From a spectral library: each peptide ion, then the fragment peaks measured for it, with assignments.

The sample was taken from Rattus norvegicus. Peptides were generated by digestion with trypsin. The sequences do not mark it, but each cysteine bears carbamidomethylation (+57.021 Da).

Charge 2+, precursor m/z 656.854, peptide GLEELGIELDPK
- 101.071 (I=4)
- 102.055 (I=15) (E immonium)
- 104.107 (I=3)
- 110.071 (I=10)
- 120.081 (I=12)
- 129.102 (I=23) (y1-H2O)
- 130.086 (I=9) (y1-NH3)
- 136.075 (I=4)
- 143.118 (I=68) (a2)
- 147.113 (I=17) (y1)
- 171.113 (I=45) (b2)
- 211.180 (I=5)
- 215.139 (I=7) (int. LE-CO)
- 225.123 (I=6) (int. LE-H2O)
- 226.155 (I=13) (y2-H2O)
- 241.082 (I=11) (int. EE-H2O)
- 243.134 (I=11) (int. LE)
- 244.165 (I=100) (y2)
- 259.092 (I=14) (int. EE)
- 300.155 (I=19) (b3)
- 354.166 (I=7)
- 359.192 (I=5) (y3)
- 411.186 (I=5) (b4-H2O)
- 423.100 (I=3)
- 425.145 (I=7)
- 429.197 (I=7) (b4)
- 472.275 (I=6) (y4)
- 496.183 (I=17)
- 512.148 (I=34)
- 518.166 (I=15)
- 520.166 (I=8)
- 530.160 (I=10)
- 534.130 (I=22)
- 601.320 (I=7) (y5)
- 771.425 (I=16) (y7)
- 884.505 (I=6) (y8)
How sure: confident

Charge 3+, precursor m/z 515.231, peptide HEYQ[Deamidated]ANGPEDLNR
- 102.055 (I=9) (E immonium)
- 107.967 (I=100)
- 110.072 (I=89) (H immonium)
- 127.087 (I=21) (int. GP-CO)
- 129.102 (I=22)
- 136.076 (I=20) (Y immonium)
- 147.113 (I=13)
- 155.082 (I=21) (int. GP)
- 158.964 (I=64)
- 173.056 (I=10)
- 175.119 (I=38) (y1)
- 199.108 (I=12)
- 201.124 (I=12)
- 223.108 (I=5)
- 224.103 (I=16)
- 239.114 (I=24) (a2)
- 249.098 (I=14) (b2-H2O)
- 255.109 (I=9)
- 267.109 (I=58) (b2)
- 272.136 (I=19) (y2-NH3)
- 282.160 (I=8)
- 289.161 (I=20) (y2)
- 342.130 (I=9) (int. PED)
- 372.188 (I=31) (y6++)
- 386.632 (I=9)
- 395.638 (I=40)
- 401.162 (I=8) (b7++)
- 401.638 (I=15)
- 402.246 (I=59) (y3)
- 410.643 (I=9)
- 412.162 (I=30) (b3-H2O)
- 430.172 (I=24) (b3)
- 496.288 (I=24)
- 517.274 (I=54) (y4)
- 559.215 (I=28) (b4)
- 612.242 (I=9) (b5-H2O)
- 628.304 (I=33) (y5-H2O)
- 630.252 (I=22) (b5)
- 646.316 (I=54) (y5)
- 743.368 (I=22) (y6)
- 784.291 (I=10) (b7-NH3)
How sure: confident